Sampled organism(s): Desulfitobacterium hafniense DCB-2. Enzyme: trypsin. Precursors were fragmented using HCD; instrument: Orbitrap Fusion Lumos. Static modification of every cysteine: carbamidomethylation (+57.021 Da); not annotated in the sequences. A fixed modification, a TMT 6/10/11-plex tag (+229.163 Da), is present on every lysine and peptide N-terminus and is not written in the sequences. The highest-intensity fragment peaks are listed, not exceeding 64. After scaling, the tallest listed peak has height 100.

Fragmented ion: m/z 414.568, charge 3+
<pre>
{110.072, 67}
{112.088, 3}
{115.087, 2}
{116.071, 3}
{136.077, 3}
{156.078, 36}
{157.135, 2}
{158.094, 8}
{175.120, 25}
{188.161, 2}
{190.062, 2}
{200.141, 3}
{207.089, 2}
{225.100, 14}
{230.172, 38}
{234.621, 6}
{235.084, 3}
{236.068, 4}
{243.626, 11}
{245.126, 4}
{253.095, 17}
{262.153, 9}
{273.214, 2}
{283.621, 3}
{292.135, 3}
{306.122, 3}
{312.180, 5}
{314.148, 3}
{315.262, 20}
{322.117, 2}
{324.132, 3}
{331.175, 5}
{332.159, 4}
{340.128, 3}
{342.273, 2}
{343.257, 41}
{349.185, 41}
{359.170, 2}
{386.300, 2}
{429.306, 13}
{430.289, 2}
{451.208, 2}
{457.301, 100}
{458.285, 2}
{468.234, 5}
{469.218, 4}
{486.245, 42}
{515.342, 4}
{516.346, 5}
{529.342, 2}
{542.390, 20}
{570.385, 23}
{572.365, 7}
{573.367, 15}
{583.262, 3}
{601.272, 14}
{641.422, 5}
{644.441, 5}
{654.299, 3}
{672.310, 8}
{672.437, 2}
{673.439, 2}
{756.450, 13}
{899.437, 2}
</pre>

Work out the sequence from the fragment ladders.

With a charge of 3+, the precursor at m/z 414.568 amounts to 1240.682 Da as a neutral molecule.

y ions, from the C-terminus, starting at water plus a proton (19.018):
y1 175.120: +156.102 = R
y2 262.153: +87.033 = S
y3 349.185: +87.032 = S
y4 486.245: +137.060 = H
y5 601.272: +115.027 = D
y6 672.310: +71.038 = A
y8 899.437: +227.127 = a gap that could be A + R, or L/I + N, or Q + V
Remaining mass between the last y ion and MH+: 342.25 = L/I with the terminal +229.16

b series from the N-terminal end, starting value H+ (1.007):
b1 343.257: +342.250 = L/I with the terminal +229.16
b2 457.301: +114.044 = N
b3 570.385: +113.084 = L/I
b4 641.422: +71.037 = A
b5 756.450: +115.028 = D

The peptide matched here is INLADHSSR; its mass is calculated as 1240.673 Da. Caveat: nothing in these steps tells L from I.

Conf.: 0.99
Annotated peaks:
* 110.072 = imm(H)
* 112.088 = imm(R-NH3)
* 158.094 = y1-NH3
* 175.120 = y1
* 207.089 = HS-H2O internal
* 225.100 = HS internal
* 230.172 = intact tag
* 234.621 = y4-H2O(2+)
* 243.626 = y4(2+)
* 245.126 = y2-NH3
* 253.095 = DH internal
* 262.153 = y2
* 292.135 = y5-H2O(2+)
* 315.262 = a1
* 322.117 = DHS-H2O internal
* 324.132 = ADH internal
* 331.175 = y3-H2O
* 332.159 = y3-NH3
* 340.128 = DHS internal
* 343.257 = b1
* 349.185 = y3
* 429.306 = a2
* 457.301 = b2
* 468.234 = y4-H2O
* 469.218 = y4-NH3
* 486.245 = y4
* 542.390 = a3
* 570.385 = b3
* 583.262 = y5-H2O
* 601.272 = y5
* 641.422 = b4
* 654.299 = y6-H2O
* 672.310 = y6
* 756.450 = b5
* 899.437 = y8